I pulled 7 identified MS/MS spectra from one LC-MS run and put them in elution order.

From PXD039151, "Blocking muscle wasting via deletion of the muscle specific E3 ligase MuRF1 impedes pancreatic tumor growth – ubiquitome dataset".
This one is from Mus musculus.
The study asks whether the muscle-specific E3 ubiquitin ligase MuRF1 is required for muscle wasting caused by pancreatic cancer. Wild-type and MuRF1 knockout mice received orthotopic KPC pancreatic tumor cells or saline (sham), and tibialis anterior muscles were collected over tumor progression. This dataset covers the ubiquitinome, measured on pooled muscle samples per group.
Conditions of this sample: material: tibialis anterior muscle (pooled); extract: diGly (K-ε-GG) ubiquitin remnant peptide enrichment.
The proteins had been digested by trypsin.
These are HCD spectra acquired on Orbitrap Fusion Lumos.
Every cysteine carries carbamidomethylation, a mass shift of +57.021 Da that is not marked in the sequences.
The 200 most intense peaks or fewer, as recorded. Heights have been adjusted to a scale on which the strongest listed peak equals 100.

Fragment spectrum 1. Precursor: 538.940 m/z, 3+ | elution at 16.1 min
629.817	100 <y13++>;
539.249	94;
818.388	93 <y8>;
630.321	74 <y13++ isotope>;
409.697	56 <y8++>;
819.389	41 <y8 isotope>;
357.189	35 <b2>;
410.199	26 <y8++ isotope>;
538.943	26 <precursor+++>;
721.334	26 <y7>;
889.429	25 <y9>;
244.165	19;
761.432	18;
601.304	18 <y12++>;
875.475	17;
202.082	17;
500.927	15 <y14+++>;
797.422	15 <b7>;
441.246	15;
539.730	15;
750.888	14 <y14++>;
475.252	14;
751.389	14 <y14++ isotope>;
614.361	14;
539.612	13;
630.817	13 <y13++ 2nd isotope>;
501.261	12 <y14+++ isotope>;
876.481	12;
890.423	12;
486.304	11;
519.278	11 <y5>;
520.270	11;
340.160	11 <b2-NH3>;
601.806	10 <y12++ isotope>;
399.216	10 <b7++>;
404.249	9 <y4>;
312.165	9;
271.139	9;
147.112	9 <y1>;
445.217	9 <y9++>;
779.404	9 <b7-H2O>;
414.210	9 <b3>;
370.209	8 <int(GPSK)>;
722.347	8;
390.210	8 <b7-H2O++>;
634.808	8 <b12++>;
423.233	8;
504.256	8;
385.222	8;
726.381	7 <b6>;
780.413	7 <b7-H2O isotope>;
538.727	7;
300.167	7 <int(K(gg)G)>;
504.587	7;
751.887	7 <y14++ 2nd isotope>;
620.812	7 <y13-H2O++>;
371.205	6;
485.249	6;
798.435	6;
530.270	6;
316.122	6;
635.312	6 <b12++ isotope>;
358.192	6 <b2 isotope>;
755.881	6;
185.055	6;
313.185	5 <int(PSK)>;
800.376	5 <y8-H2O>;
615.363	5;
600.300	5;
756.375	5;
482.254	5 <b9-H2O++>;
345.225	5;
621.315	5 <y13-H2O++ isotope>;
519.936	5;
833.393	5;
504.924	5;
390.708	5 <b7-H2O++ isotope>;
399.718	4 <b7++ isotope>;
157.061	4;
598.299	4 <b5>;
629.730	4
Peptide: NK(gg)GPSKAPSDDGSLK, probability 99%
PTMs: a diglycine remnant of ubiquitin on K2
Protein match: Unconventional myosin-XVIIIa (Myo18a, Q9JMH9)

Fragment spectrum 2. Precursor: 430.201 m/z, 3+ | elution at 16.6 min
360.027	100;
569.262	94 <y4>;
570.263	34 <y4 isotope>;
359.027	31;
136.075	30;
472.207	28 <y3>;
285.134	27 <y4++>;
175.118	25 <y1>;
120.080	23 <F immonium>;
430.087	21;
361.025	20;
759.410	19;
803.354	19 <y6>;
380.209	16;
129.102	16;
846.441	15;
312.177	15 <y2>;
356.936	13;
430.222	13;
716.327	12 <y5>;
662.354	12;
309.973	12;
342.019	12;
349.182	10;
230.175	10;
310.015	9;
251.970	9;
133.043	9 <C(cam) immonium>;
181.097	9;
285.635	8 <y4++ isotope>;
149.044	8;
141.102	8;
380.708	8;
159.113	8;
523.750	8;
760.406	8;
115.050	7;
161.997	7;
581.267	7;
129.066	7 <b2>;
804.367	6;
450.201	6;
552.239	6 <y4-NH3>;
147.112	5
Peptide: AGDK(gg)SFPCHR, probability 99%
PTMs: a diglycine remnant of ubiquitin on K4
Protein match: Kelch-like protein 41 (Klhl41, A2AUC9)

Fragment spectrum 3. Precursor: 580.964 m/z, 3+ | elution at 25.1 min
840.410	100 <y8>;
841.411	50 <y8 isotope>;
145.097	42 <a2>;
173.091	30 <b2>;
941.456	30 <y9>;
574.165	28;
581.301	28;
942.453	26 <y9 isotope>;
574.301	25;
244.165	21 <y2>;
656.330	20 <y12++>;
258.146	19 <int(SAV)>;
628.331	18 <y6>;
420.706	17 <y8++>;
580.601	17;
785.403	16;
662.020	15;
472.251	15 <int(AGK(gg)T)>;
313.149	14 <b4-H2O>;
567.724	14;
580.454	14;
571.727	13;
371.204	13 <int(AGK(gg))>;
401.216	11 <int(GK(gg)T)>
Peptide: TASAVAGK(gg)TPDASPEPK, probability 90%
PTMs: a diglycine remnant of ubiquitin on K8
Protein match: 26S proteasome non-ATPase regulatory subunit 1 (Psmd1, Q3TXS7)

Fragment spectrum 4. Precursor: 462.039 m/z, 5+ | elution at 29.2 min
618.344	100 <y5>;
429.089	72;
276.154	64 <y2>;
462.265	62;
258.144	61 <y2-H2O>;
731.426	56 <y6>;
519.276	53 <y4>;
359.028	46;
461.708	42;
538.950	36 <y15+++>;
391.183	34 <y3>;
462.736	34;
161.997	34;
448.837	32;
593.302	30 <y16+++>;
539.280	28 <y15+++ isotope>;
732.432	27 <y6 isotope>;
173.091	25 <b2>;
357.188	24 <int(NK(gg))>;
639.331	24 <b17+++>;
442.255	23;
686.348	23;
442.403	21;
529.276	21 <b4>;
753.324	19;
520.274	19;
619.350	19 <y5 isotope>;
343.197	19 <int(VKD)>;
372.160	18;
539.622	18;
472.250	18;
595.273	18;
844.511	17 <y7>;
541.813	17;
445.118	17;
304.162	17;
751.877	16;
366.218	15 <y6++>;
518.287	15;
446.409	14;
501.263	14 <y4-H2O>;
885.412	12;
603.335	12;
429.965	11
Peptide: ATNK(gg)YGTDHTSATLIVKDEK, probability 90%
PTMs: a diglycine remnant of ubiquitin on K4
Protein match: Titin (Ttn, A2ASS6)

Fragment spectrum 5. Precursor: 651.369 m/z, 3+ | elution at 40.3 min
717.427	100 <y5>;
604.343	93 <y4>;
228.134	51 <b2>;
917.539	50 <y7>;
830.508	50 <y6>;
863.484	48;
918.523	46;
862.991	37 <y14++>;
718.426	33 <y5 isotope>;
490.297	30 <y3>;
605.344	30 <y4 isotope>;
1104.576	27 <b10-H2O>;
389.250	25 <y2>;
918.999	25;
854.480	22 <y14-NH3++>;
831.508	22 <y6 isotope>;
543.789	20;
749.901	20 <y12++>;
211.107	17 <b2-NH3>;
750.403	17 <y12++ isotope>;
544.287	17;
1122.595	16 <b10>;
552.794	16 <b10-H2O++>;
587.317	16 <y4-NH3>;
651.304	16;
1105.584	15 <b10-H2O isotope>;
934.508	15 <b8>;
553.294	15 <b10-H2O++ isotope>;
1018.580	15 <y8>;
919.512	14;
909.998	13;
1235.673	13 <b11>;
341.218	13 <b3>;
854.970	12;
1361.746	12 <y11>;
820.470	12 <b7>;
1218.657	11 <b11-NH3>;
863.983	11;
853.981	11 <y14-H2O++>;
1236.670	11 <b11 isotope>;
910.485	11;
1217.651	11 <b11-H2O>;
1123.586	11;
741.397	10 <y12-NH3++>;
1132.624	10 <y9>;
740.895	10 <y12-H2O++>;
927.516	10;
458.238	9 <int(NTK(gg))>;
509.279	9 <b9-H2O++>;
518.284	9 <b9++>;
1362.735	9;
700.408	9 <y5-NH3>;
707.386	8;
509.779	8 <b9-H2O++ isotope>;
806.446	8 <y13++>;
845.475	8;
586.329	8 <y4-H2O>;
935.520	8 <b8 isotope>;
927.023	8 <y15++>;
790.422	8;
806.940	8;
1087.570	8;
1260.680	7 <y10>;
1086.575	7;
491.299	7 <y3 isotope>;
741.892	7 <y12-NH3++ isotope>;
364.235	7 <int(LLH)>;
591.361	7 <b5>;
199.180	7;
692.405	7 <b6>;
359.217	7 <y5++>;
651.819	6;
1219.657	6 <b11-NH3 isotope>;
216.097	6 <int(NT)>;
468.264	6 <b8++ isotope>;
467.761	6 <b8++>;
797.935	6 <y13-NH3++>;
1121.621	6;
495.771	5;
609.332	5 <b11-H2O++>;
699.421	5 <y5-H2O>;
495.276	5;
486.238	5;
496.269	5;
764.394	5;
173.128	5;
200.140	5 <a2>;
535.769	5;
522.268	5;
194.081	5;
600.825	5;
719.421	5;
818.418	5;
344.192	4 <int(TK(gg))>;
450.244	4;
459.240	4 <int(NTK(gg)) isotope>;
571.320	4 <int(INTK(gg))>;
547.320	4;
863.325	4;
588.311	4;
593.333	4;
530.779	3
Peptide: VQLLHTQNTSLINTK(gg)K, probability 90%; alternatively VQLLHTQNTSLINTKK(gg), probability 5%
Localization is not certain.
PTMs: a diglycine remnant of ubiquitin on K15

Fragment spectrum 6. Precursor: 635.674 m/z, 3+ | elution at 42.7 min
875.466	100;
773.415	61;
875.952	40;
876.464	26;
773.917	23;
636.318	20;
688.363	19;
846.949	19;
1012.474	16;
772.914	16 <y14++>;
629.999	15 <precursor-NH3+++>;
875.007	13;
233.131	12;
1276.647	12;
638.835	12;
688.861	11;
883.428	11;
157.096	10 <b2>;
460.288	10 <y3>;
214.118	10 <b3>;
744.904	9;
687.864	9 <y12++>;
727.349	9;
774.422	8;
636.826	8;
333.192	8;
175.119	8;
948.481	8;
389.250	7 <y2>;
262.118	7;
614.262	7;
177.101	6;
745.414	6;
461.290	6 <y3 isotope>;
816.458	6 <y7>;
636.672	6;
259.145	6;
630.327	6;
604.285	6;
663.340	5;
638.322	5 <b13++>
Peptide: GVGFGLVDSEKDAAVAK(gg)K, probability 90%
PTMs: a diglycine remnant of ubiquitin on K17
Protein match: Calsequestrin-1 (Casq1, O09165)

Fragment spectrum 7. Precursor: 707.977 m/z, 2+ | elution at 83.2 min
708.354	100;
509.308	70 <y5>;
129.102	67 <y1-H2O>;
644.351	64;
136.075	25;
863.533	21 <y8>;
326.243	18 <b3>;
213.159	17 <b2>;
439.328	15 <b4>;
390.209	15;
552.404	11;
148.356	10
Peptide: VLLLLLLQPPPAK, probability 90%
PTMs: none